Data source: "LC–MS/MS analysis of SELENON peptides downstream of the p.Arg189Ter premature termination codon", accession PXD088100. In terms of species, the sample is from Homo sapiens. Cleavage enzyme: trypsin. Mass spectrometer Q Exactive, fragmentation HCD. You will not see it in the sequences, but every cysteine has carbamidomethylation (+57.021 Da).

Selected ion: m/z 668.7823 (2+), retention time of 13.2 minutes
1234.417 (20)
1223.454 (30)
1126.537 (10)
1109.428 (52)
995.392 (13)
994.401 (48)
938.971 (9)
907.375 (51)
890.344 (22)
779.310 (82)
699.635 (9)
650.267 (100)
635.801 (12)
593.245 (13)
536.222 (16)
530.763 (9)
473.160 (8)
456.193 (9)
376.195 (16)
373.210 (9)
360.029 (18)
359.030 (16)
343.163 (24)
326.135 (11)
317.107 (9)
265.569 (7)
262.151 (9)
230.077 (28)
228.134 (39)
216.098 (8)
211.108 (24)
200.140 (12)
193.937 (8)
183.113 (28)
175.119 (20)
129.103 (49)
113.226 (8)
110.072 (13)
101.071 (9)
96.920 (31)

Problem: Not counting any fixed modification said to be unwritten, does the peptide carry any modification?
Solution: No, there is none to report.

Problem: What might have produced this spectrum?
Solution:
#1 INDSQEGGCNSR (confidence 0.99)

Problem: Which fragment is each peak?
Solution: y6 650.27; y7 779.31; y10 1109.43; y8 907.38; y9 994.40; b2 228.13; ND internal 230.08; b3 343.16; b2-NH3 211.11; y8-NH3 890.34; y1 175.12; y4 536.22; y3 376.20; y5 593.25; a2 200.14; b3-NH3 326.14; y2 262.15; imm. Q 101.07; NDS internal 317.11; SQ internal 216.10

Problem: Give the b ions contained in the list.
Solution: b2 and b3.

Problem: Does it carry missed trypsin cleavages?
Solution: It has none.

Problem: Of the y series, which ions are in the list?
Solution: y1, y2, y3, y4, y5, y6, y7, y8, y9 and y10.

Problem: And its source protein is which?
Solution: tRNA (carboxymethyluridine(34)-5-O)-methyltransferase ALKBH8 (ALKBH8, Q96BT7), residues 560 to 571.